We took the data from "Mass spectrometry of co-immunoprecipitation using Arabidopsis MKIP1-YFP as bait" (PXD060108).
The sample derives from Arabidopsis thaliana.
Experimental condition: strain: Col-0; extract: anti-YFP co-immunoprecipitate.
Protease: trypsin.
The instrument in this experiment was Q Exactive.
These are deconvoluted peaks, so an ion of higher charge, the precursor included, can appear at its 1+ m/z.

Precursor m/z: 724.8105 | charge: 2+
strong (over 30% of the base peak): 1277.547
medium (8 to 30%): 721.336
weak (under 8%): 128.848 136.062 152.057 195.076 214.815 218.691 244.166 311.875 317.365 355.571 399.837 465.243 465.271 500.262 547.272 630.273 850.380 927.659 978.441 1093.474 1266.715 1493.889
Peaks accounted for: 244.166: y2; 547.272: y5; 630.273: y12-H2O^2; 721.336: y7; 850.380: y8; 978.441: y9; 1093.474: y10; 1277.547: y12
Sequence: GNPSDQESSSESPK, 0.99
Modified residues: none
Elemental formula: C56H89N17O28
Error: +0.1 ppm
Intensity explained: 79%
Bond coverage: 7 of 13
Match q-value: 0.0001
Protein's organism: Arabidopsis thaliana
Precursor neutral mass: 1447.606 Da